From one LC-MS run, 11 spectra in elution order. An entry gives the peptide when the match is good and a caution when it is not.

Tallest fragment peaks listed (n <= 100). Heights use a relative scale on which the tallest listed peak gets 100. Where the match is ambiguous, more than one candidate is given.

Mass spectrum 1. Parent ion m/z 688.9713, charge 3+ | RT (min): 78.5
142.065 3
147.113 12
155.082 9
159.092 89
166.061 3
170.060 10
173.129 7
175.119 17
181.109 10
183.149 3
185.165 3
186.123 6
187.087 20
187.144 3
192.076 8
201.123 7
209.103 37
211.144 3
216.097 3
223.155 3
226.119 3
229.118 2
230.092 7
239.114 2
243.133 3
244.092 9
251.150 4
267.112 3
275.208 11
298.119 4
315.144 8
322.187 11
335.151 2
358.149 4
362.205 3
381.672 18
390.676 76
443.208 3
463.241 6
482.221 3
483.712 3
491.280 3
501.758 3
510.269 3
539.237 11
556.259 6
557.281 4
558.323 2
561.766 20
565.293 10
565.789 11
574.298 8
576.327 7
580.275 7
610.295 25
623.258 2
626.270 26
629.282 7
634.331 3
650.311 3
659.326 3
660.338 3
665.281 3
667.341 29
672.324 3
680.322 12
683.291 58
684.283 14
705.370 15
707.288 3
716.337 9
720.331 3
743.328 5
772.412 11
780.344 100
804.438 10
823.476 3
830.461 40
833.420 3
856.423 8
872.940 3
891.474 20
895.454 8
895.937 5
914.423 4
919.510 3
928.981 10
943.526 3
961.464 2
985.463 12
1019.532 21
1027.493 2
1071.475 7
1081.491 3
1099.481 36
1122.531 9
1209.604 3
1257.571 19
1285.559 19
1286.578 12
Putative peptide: GSGYTLHGTN(-nh3)GAWPGSGFC(cam)R, probability 35%
Labelled peaks:
m/z 175.119: y1
m/z 335.151: y2
m/z 482.221: y3
m/z 539.237: y4
m/z 626.270: y5
m/z 683.291: y6
m/z 780.344: y7
m/z 390.676: y7 2+
m/z 483.712: y8 2+
m/z 716.337: b7
m/z 1099.481: b12
m/z 1285.559: b13
m/z 665.281: y6-H2O
m/z 381.672: y7-H2O 2+
m/z 1257.571: a13
m/z 155.082: int. PG
m/z 223.155: int. LH-CO
m/z 251.150: int. LH
m/z 315.144: int. GAW
m/z 159.092: imm. W

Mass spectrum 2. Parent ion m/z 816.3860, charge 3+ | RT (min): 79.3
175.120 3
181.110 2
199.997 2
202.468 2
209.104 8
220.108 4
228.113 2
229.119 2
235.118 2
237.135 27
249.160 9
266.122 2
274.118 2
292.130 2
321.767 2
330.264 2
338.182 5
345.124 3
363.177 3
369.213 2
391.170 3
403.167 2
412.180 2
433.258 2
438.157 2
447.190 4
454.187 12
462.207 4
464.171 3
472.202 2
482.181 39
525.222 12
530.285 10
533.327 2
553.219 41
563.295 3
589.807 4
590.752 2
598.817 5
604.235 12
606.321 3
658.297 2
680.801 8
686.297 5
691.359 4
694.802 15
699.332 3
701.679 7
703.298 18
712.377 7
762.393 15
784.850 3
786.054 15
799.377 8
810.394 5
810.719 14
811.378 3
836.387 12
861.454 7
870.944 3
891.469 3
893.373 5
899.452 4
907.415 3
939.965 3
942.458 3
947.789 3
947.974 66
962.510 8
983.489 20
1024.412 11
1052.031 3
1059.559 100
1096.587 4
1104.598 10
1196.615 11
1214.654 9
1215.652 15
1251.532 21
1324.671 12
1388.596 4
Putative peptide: (+26)-C(cam)GTHAPGWMVGAHPTVAQGMVTR, probability 85%
Labelled peaks:
m/z 175.120: y1
m/z 563.295: y5
m/z 691.359: y6
m/z 762.393: y7
m/z 861.454: y8
m/z 962.510: y9
m/z 1059.559: y10
m/z 530.285: y10 2+
m/z 1196.615: y11
m/z 598.817: y11 2+
m/z 1324.671: y13
m/z 712.377: y14 2+
m/z 870.944: y16 2+
m/z 899.452: y17 2+
m/z 947.974: y18 2+
m/z 983.489: y19 2+
m/z 1052.031: y20 2+
m/z 701.679: y20 3+
m/z 345.124: b3
m/z 482.181: b4
m/z 553.219: b5
m/z 893.373: b8
m/z 447.190: b8 2+
m/z 1024.412: b9
m/z 590.752: b11 2+
m/z 1251.532: b12
m/z 1388.596: b13
m/z 694.802: b13 2+
m/z 589.807: y11-H2O 2+
m/z 464.171: b4-H2O
m/z 784.850: b15-H2O 2+
m/z 454.187: a4
m/z 525.222: a5
m/z 810.394: precursor-H2O 3+
m/z 810.719: precursor-NH3 3+
m/z 181.110: int. HA-CO
m/z 209.104: int. HA
m/z 235.118: int. HP
m/z 363.177: int. HAPG
m/z 369.213: int. PTVA
m/z 472.202: int. PGWM

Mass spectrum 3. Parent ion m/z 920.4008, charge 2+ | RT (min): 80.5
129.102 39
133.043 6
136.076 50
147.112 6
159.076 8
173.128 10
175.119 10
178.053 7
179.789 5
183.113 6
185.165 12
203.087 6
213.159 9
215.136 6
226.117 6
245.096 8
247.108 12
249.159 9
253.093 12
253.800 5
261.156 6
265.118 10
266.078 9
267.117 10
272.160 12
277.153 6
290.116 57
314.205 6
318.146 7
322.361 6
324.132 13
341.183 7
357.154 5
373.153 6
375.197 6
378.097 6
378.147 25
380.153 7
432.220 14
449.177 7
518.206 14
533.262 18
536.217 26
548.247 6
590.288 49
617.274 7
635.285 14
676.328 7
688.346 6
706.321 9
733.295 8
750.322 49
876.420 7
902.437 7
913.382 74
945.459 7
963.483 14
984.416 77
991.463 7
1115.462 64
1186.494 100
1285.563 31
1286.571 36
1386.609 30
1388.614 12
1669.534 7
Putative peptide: SAMYTVAMAYC(cam)GTGNNK at M+1, probability 99%
Labelled peaks:
m/z 147.112: y1
m/z 261.156: y2
m/z 375.197: y3
m/z 432.220: y4
m/z 533.262: y5
m/z 590.288: y6
m/z 750.322: y7
m/z 913.382: y8
m/z 984.416: y9
m/z 1115.462: y10
m/z 1186.494: y11
m/z 1285.563: y12
m/z 1386.609: y13
m/z 159.076: b2
m/z 290.116: b3
m/z 129.102: y1-H2O
m/z 733.295: y7-NH3
m/z 536.217: b5-H2O
m/z 635.285: b6-H2O
m/z 706.321: b7-H2O
m/z 203.087: int. AM
m/z 247.108: int. YT-H2O
m/z 265.118: int. YT
m/z 272.160: int. TVA
m/z 133.043: imm. C(cam)
m/z 136.076: imm. Y
m/z 1286.571: y12 13C

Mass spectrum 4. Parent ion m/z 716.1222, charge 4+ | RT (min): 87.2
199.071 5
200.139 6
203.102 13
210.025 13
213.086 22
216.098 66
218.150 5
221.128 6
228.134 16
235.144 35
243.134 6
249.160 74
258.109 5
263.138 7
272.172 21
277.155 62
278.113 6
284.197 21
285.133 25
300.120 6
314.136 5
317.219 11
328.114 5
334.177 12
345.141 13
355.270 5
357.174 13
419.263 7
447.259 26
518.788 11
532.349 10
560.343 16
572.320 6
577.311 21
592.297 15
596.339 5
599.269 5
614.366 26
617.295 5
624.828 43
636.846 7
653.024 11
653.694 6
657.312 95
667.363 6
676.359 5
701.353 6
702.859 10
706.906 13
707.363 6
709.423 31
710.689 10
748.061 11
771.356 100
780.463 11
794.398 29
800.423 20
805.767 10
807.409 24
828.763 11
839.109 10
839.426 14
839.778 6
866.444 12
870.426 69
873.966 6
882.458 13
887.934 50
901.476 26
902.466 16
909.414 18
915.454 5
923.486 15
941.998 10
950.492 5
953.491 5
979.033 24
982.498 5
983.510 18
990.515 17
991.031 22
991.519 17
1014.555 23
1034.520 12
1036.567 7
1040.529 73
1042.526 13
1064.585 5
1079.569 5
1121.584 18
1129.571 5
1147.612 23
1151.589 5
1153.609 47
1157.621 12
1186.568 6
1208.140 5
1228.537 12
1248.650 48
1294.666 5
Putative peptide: SQETTADVAPIKGEALPDLEYAKDVAK at M+2, probability 99%
Labelled peaks:
m/z 218.150: y2
m/z 317.219: y3
m/z 560.343: y5
m/z 923.486: y8
m/z 1036.567: y9
m/z 518.788: y9 2+
m/z 1151.589: y10
m/z 1248.650: y11
m/z 624.828: y11 2+
m/z 873.966: y16 2+
m/z 979.033: y18 2+
m/z 653.024: y18 3+
m/z 1014.555: y19 2+
m/z 748.061: y21 3+
m/z 839.109: y24 3+
m/z 216.098: b2
m/z 345.141: b3
m/z 200.139: y2-H2O
m/z 199.071: b2-NH3
m/z 328.114: b3-NH3

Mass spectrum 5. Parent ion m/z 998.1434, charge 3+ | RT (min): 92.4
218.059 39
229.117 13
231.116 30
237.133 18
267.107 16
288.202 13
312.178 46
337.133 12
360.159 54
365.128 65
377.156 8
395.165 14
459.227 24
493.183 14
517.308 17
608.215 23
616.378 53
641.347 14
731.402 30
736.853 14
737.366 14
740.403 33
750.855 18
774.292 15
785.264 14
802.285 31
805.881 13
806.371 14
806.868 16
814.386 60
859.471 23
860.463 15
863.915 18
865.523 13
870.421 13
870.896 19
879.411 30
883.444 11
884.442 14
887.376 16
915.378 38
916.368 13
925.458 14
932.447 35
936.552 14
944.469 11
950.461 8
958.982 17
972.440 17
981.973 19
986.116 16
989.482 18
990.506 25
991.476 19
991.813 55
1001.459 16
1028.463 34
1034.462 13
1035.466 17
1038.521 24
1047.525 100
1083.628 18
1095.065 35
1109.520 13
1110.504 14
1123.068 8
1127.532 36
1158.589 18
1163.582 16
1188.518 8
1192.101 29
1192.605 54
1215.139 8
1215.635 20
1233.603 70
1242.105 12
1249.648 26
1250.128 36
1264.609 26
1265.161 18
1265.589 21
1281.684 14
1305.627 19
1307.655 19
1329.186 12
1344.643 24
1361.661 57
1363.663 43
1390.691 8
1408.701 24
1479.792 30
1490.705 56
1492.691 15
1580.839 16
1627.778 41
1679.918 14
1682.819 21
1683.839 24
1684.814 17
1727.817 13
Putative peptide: C(cam)GFQDGHLLVHVHEQWGMQDVTQLR at M+2, probability 99%
Labelled peaks:
m/z 288.202: y2
m/z 517.308: y4
m/z 616.378: y5
m/z 731.402: y6
m/z 859.471: y7
m/z 990.506: y8
m/z 1047.525: y9
m/z 1233.603: y10
m/z 1361.661: y11
m/z 1490.705: y12
m/z 1627.778: y13
m/z 814.386: y13 2+
m/z 863.915: y14 2+
m/z 932.447: y15 2+
m/z 981.973: y16 2+
m/z 1038.521: y17 2+
m/z 1095.065: y18 2+
m/z 1163.582: y19 2+
m/z 1192.101: y20 2+
m/z 218.059: b2
m/z 365.128: b3
m/z 493.183: b4
m/z 608.215: b5
m/z 802.285: b7
m/z 915.378: b8
m/z 1028.463: b9
m/z 1127.532: b10
m/z 1264.609: b11
m/z 1363.663: b12
m/z 750.855: b13 2+
m/z 879.411: b15 2+
m/z 972.440: b16 2+
m/z 1344.643: y11-NH3
m/z 736.853: y12-H2O 2+
m/z 805.881: y13-NH3 2+
m/z 785.264: b7-NH3
m/z 1109.520: b10-H2O
m/z 1110.504: b10-NH3
m/z 806.371: b14-H2O 2+
m/z 806.868: b14-NH3 2+
m/z 870.421: b15-H2O 2+
m/z 870.896: b15-NH3 2+
m/z 337.133: a3
m/z 774.292: a7
m/z 887.376: a8
m/z 991.476: precursor-H2O 3+
m/z 991.813: precursor-NH3 3+
m/z 237.133: int. VH
m/z 267.107: int. HE
m/z 377.156: int. HEQ-H2O
m/z 395.165: int. HEQ
m/z 1192.605: y20 2+ 13C

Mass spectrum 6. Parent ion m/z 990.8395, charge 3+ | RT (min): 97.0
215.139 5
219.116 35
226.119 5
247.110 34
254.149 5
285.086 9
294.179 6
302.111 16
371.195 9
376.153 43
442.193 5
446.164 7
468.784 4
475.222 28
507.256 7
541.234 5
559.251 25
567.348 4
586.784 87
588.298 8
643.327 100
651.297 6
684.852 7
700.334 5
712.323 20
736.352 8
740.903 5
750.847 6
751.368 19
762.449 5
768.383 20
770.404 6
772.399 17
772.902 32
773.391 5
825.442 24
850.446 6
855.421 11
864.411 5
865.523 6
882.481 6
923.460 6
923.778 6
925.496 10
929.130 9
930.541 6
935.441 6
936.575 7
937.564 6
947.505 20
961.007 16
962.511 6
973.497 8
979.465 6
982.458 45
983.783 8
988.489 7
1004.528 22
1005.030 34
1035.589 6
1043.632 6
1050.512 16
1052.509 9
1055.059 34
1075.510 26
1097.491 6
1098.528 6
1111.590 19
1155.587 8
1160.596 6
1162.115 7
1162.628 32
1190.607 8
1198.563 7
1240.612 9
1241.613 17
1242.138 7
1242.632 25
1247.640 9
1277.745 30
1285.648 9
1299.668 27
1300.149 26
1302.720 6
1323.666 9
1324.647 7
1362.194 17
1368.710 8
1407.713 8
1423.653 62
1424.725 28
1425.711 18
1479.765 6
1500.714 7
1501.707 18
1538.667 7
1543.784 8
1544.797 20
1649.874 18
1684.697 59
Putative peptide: AIWDC(cam)TLTSASLPAIKHDSHYIVVDR at M+2, probability 90%
Labelled peaks:
m/z 1240.612: y10
m/z 1368.710: y11
m/z 684.852: y11 2+
m/z 1649.874: y14
m/z 825.442: y14 2+
m/z 925.496: y16 2+
m/z 961.007: y17 2+
m/z 1004.528: y18 2+
m/z 1055.059: y19 2+
m/z 1111.590: y20 2+
m/z 1162.115: y21 2+
m/z 1242.138: y22 2+
m/z 1299.668: y23 2+
m/z 1005.030: y18 2+ 13C
m/z 1241.613: y10 13C
m/z 1242.632: y22 2+ 13C

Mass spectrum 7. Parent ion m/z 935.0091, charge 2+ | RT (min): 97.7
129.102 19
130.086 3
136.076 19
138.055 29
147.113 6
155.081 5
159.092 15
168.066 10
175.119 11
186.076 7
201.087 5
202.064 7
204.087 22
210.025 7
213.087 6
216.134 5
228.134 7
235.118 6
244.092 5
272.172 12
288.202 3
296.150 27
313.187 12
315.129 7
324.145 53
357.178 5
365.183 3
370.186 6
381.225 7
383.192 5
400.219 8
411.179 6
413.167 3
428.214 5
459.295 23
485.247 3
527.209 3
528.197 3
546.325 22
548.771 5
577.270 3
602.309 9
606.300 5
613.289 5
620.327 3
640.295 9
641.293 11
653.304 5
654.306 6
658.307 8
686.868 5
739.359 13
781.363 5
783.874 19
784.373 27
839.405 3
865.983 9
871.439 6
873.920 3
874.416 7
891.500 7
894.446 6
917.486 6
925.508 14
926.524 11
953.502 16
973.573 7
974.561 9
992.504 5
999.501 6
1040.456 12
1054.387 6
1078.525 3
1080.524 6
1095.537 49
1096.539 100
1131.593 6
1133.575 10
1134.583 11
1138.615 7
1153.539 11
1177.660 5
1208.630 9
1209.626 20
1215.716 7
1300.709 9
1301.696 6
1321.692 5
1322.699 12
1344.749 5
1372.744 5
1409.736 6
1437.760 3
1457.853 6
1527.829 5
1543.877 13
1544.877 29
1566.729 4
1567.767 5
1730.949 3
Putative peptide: HWSLEQLSNLISPSKK at M+2, probability 95%
Labelled peaks:
m/z 147.113: y1
m/z 459.295: y4
m/z 546.325: y5
m/z 973.573: y9
m/z 1543.877: y14
m/z 324.145: b2
m/z 411.179: b3
m/z 653.304: b5
m/z 781.363: b6
m/z 894.446: b7
m/z 1095.537: b9
m/z 1321.692: b11
m/z 129.102: y1-H2O
m/z 130.086: y1-NH3
m/z 296.150: a2
m/z 925.508: precursor-NH3 2+
m/z 313.187: int. PSK
m/z 400.219: int. SPSK
m/z 159.092: imm. W
m/z 654.306: b5 13C
m/z 1096.539: b9 13C
m/z 1322.699: b11 13C
m/z 1544.877: y14 13C

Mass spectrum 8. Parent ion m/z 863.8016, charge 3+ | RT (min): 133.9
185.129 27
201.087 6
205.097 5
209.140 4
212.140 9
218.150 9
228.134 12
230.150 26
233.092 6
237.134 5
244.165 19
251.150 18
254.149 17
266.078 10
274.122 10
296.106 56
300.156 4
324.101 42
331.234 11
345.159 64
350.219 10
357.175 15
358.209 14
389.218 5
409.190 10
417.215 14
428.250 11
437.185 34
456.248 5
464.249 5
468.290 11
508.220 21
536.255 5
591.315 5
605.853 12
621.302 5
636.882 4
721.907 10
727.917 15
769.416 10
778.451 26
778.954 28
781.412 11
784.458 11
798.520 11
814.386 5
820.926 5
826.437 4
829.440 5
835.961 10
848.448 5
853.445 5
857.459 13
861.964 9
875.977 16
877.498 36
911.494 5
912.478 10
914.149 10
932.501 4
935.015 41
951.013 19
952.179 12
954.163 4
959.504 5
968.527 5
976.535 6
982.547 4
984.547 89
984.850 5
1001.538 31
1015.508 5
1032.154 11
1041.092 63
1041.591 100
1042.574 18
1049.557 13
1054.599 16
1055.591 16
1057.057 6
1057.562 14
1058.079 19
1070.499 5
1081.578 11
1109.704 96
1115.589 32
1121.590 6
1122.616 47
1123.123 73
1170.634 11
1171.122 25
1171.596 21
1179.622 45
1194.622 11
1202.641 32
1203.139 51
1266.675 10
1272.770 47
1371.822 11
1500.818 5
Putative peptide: AIC(cam)YIVDWLMIRPTLFQHLAK at M+1, probability 99%
Labelled peaks:
m/z 218.150: y2
m/z 331.234: y3
m/z 468.290: y4
m/z 1054.599: y9
m/z 605.853: y10 2+
m/z 727.917: y12 2+
m/z 784.458: y13 2+
m/z 877.498: y14 2+
m/z 935.015: y15 2+
m/z 984.547: y16 2+
m/z 1041.092: y17 2+
m/z 1122.616: y18 2+
m/z 1202.641: y19 2+
m/z 185.129: b2
m/z 345.159: b3
m/z 508.220: b4
m/z 621.302: b5
m/z 857.459: precursor-H2O 3+
m/z 389.218: int. LFQ
m/z 437.185: int. IC(cam)Y
m/z 536.255: int. C(cam)YIV
m/z 1041.591: y17 2+ 13C
m/z 1123.123: y18 2+ 13C
m/z 1203.139: y19 2+ 13C

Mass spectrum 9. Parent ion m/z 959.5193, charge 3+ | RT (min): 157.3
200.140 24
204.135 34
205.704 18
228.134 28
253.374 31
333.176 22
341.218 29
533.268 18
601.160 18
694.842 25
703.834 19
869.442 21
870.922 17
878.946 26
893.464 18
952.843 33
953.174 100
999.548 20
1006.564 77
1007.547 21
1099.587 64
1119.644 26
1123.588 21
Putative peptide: QVISHLAVNEAEDVLHIIVSNFIEGK at M+2, probability 70% / QVISHLAVN(deam)EAEDVLHIIVSNFIEGK at M+1, probability 15%
Labelled peaks (top candidate):
m/z 204.135: y2
m/z 333.176: y3
m/z 893.464: y8
m/z 1006.564: y9
m/z 1119.644: y10
m/z 228.134: b2
m/z 341.218: b3
m/z 694.842: b13-H2O 2+
m/z 869.442: b16-H2O 2+
m/z 200.140: a2
m/z 952.843: precursor-H2O 3+
m/z 953.174: precursor-NH3 3+

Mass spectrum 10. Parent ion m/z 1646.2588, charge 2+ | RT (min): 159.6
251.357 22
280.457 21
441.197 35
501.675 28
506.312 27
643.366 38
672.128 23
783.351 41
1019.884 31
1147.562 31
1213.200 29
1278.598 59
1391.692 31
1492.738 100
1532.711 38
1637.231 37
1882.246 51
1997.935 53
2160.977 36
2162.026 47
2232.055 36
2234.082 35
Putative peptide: DINPDVEFEAYNYDITLMENFNHFLAR at M+1, probability 90%
Labelled peaks:
m/z 506.312: y4
m/z 643.366: y5
m/z 1147.562: y9
m/z 1278.598: y10
m/z 1391.692: y11
m/z 1492.738: y12
m/z 1997.935: y16
m/z 2160.977: y17
m/z 2232.055: y18
m/z 783.351: b7
m/z 1637.231: precursor-NH3 2+
m/z 441.197: int. PDVE

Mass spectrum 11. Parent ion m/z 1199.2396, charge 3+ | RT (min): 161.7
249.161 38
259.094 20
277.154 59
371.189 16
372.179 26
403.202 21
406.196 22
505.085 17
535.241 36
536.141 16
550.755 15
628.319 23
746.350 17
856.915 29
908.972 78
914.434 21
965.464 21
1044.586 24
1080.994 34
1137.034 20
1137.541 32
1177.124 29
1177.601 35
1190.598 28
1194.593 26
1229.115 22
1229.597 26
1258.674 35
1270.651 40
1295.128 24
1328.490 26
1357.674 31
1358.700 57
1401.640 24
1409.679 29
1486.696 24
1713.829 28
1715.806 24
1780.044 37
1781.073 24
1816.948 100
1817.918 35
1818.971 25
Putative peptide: YLEELEQTMALLAFDN(deam)PEESPFGDLLHTSQR at M+1, probability 90%
Labelled peaks:
m/z 628.319: y5
m/z 1270.651: y11
m/z 1357.674: y12
m/z 856.915: y15 2+
m/z 914.434: y16 2+
m/z 1080.994: y19 2+
m/z 1137.541: y20 2+
m/z 1229.597: y22 2+
m/z 1295.128: y23 2+
m/z 1409.679: y25 2+
m/z 277.154: b2
m/z 406.196: b3
m/z 535.241: b4
m/z 249.161: a2
m/z 371.189: int. LEQ
m/z 372.179: int. LEE

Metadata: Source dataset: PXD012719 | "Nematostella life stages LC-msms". Species: Nematostella vectensis. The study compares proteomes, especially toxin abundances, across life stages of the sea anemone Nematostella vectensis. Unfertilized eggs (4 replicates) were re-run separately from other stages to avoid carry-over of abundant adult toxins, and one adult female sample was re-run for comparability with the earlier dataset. Digestion protease: trypsin. Fragmentation: HCD; instrument: Q Exactive.